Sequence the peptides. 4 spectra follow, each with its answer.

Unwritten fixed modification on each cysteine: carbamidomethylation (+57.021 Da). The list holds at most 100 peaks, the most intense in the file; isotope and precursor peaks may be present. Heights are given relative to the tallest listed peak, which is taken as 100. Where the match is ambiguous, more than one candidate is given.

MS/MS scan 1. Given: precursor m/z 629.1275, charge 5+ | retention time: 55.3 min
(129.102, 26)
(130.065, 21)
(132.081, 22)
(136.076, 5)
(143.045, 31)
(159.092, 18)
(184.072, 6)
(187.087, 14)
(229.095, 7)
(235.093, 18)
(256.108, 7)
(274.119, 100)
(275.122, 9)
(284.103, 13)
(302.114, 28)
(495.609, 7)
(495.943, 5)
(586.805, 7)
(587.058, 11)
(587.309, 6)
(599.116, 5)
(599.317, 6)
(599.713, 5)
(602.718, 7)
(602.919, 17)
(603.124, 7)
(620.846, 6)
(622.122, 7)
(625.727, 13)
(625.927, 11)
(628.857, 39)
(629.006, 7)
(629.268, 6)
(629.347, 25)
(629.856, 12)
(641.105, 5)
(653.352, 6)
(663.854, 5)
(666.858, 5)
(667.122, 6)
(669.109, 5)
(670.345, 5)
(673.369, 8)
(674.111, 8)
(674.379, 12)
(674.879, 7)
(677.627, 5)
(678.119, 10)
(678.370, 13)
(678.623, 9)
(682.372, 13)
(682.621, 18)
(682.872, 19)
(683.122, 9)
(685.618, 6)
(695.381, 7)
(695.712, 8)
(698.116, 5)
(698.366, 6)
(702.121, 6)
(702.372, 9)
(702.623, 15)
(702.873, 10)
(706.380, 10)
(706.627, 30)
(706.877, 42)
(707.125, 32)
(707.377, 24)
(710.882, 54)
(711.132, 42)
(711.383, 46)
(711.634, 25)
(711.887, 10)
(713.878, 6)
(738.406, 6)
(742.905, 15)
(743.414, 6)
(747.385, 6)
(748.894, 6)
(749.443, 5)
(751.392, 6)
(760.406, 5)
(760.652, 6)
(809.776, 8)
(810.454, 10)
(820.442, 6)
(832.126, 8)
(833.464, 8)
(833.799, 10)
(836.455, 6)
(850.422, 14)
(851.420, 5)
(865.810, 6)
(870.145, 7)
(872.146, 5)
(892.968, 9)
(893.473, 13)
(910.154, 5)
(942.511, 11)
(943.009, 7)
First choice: DWNNNASKKSLVNWHLQKKGESKTLTD
Reliability: confident
Error: +0.3 ppm
Taxon: Trichoplusia ni
Annotated peaks: imm. W at 159.09; y2 at 235.09; a2 at 274.12; a2 iso1 at 275.12; b2-18 at 284.10; b2 at 302.11; y13^3+ at 495.61; y13^3+ iso1 at 495.94; precursor-17^5+ at 625.73; precursor-17^5+ iso1 at 625.93; b12-18^2+ at 670.35; y12^2+ at 674.38; y12^2+ iso1 at 674.88; y18^3+ at 695.38; y18^3+ iso1 at 695.71; y13^2+ at 742.91; y21^3+ at 809.78; y22^3+ at 833.46; y22^3+ iso1 at 833.80; y8 at 850.42; y8 iso1 at 851.42; y15^2+ at 892.97; y15^2+ iso1 at 893.47; y16^2+ at 942.51; y16^2+ iso1 at 943.01

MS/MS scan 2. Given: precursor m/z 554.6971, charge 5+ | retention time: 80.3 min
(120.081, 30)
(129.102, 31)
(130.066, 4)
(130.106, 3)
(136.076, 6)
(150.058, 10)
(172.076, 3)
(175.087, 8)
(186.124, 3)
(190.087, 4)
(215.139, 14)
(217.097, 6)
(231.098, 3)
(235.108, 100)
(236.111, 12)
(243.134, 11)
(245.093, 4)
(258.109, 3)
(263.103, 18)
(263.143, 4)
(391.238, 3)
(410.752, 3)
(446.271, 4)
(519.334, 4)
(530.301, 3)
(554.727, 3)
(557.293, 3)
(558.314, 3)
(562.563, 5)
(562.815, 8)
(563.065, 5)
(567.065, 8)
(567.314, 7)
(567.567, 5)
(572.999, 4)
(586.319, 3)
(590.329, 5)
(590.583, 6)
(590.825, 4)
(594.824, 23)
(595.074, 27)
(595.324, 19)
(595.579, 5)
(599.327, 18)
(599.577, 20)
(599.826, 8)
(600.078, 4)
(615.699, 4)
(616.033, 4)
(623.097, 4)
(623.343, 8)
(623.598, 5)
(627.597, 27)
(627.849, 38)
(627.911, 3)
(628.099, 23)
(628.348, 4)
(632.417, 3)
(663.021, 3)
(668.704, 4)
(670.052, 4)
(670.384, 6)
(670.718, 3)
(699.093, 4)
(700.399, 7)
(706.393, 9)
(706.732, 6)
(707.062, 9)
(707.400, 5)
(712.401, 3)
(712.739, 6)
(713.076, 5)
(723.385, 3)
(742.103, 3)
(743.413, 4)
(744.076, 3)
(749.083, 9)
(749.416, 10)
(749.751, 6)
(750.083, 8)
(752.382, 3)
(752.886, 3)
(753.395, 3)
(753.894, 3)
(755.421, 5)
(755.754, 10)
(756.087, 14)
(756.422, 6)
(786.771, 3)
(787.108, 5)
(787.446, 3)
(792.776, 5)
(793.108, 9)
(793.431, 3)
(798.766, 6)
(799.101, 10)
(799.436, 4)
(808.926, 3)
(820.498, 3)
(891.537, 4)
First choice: DFLEEQYKGQRDLAGKASTLKKLM
Reliability: confident
Error: -1.4 ppm
Taxon: Trichoplusia ni
Annotated peaks: imm. F at 120.08; imm. Y at 136.08; y1 at 150.06; a2 at 235.11; a2 iso1 at 236.11; b2-18 at 245.09; b2 at 263.10; y2 at 263.14; y3 at 391.24; y7^2+ at 410.75; y8^2+ at 446.27; y4 at 519.33; y16^3+ at 573.00; y17^3+ at 615.70; y17^3+ iso1 at 616.03; y5 at 632.42; y18^3+ at 670.05; y18^3+ iso1 at 670.38; y18^3+ iso2 at 670.72; y19^3+ at 712.74; y19^3+ iso1 at 713.08; y20^3+ at 755.75; y20^3+ iso1 at 756.09; y20^3+ iso2 at 756.42; y21^3+ at 798.77; y21^3+ iso1 at 799.10; y21^3+ iso2 at 799.44; y7 at 820.50; y8 at 891.54

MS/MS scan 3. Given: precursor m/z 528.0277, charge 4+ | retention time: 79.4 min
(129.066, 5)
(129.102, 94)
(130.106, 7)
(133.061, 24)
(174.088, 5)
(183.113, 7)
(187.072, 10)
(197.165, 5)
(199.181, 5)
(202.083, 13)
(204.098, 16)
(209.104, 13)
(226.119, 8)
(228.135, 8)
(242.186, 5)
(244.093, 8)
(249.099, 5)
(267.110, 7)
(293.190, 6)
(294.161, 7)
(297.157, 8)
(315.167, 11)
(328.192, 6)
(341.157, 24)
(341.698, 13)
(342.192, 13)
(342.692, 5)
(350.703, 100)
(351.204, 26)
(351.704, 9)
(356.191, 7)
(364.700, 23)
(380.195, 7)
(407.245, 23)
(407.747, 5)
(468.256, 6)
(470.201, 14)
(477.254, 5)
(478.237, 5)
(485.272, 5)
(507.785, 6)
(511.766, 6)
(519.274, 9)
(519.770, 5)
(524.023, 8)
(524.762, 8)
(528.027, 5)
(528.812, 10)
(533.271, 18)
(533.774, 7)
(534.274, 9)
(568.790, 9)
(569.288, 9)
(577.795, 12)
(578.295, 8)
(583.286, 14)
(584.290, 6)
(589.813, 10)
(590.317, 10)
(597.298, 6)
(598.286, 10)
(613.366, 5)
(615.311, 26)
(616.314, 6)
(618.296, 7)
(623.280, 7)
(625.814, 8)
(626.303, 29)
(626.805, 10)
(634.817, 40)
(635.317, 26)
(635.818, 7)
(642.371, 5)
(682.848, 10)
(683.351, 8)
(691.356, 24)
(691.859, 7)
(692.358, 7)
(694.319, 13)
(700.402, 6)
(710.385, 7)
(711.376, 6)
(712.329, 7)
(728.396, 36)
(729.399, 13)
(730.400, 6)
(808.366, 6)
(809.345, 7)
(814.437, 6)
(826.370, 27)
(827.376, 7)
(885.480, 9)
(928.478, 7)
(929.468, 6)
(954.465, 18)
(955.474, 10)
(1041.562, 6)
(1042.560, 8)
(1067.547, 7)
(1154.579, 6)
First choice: DKKNEIINSLKNELEHAN
Reliability: confident
Error: -2.1 ppm
Taxon: Trichoplusia ni
Annotated peaks: y1 at 133.06; int. NS-28 at 174.09; y2-17 at 187.07; int. NS at 202.08; y2 at 204.10; int. HA at 209.10; b2-18 at 226.12; int. IN at 228.14; int. LK at 242.19; int. NE at 244.09; int. EH-18 at 249.10; int. EH at 267.11; int. INS-18 at 297.16; int. INS at 315.17; y3 at 341.16; b6-17^2+ at 356.19; b6^2+ at 364.70; int. LEH at 380.20; b4-18 at 468.26; y4 at 470.20; int. KNEI at 485.27; precursor^4+ at 528.03; y10-18^2+ at 568.79; y10-17^2+ at 569.29; y10^2+ at 577.80; y10^2+ iso1 at 578.30; y5 at 583.29; y5 iso1 at 584.29; b5-18 at 597.30; b5-17 at 598.29; b5 at 615.31; b5 iso1 at 616.31; y11-18^2+ at 625.81; y11-17^2+ at 626.30; y11-17^2+ iso1 at 626.81; y11^2+ at 634.82; y11^2+ iso1 at 635.32; y11^2+ iso2 at 635.82; b11^2+ at 642.37; y12-17^2+ at 682.85; y12-17^2+ iso1 at 683.35; y12^2+ at 691.36; y12^2+ iso1 at 691.86; y12^2+ iso2 at 692.36; y6-18 at 694.32; a6 at 700.40; b6-18 at 710.39; b6-17 at 711.38; y6 at 712.33; b6 at 728.40; b6 iso1 at 729.40; b6 iso2 at 730.40; y7-18 at 808.37; y7-17 at 809.35; y7 at 826.37; y7 iso1 at 827.38; y8 at 954.47; y8 iso1 at 955.47; b9 at 1042.56; y9 at 1067.55; y10 at 1154.58

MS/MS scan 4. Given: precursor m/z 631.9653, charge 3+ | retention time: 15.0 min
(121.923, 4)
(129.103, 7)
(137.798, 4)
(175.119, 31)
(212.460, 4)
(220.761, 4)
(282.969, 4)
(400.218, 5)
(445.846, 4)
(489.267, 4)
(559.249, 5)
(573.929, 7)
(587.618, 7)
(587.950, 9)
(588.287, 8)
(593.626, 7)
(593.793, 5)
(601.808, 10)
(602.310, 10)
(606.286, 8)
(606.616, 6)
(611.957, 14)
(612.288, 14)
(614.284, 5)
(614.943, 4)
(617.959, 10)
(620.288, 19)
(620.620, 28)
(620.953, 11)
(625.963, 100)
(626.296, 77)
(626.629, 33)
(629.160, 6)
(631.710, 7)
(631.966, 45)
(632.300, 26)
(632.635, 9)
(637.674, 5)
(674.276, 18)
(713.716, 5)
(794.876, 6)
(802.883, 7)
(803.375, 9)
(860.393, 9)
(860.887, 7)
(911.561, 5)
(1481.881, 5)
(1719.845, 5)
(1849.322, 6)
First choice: DRAESDKERMETRDR
Reliability: probable
Error: -1.0 ppm
Taxon: Trichoplusia ni
Annotated peaks: y1 at 175.12; b5 at 559.25; y14^3+ at 593.63; y9-18^2+ at 601.81; y9-18^2+ iso1 at 602.31; precursor-18^3+ at 625.96; precursor-18^3+ iso1 at 626.30; precursor-18^3+ iso2 at 626.63; precursor^3+ at 631.97; precursor^3+ iso1 at 632.30; precursor^3+ iso2 at 632.64; b6 at 674.28; b13^2+ at 802.88; y13-17^2+ at 803.38; b14^2+ at 860.39; b14^2+ iso1 at 860.89

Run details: The sample material stems from Trichoplusia ni. Human UBR4/KCMF1/CALM1 E4 ubiquitin ligase complexes (wild type and deletions of the KCMF1 ZZ-DZB domain, the UBR4 BS2 domain or the UBR4 UBL domain) were purified from insect cells. LC-MS identified insect proteins that copurify with the complexes, looking for proteins lost on domain deletion. Digests with three proteases were used to map the native N-termini of the copurified proteins. Each run is a combined search result covering several complex variants. The proteins had been digested by Asp-N. Measured on Orbitrap Exploris 480 (HCD).